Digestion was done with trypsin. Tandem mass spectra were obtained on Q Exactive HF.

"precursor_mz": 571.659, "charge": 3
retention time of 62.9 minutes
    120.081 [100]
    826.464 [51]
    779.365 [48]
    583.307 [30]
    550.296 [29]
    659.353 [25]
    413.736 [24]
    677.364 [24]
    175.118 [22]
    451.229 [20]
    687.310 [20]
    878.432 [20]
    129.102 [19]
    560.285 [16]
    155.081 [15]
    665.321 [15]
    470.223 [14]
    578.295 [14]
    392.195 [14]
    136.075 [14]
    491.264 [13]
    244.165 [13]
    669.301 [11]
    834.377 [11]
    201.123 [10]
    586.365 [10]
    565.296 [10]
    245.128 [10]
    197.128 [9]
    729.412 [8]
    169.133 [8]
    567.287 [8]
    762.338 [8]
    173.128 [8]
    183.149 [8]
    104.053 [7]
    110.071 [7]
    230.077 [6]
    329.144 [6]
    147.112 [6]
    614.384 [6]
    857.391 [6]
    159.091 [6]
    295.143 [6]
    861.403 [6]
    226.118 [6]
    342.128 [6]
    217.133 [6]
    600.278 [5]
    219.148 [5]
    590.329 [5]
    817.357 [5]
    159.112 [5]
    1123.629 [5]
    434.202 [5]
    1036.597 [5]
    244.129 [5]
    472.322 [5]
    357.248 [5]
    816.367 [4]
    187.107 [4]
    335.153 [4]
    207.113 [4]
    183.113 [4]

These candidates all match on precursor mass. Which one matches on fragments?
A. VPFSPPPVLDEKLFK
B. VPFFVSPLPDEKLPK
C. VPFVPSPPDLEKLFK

Option: B; peptide: VPFFVSPLPDEKLPK. Count the b and y ions that match: 2 for A, 13 for B and 2 for C.

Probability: 0.99
Ion assignments: 120.081: F immonium | 129.102: y1-H2O | 147.112: y1 | 169.133: a2 | 197.128: b2 | 244.165: y2 | 342.128: int PDE | 357.248: y3 | 392.195: int PFF | 413.736: y7++ | 470.223: int PDEK | 491.264: b4 | 578.295: int PFFVS | 583.307: int PDEKL | 590.329: b5 | 614.384: y5 | 659.353: b6-H2O | 677.364: b6 | 729.412: y6 | 826.464: y7 | 1036.597: y9 | 1123.629: y10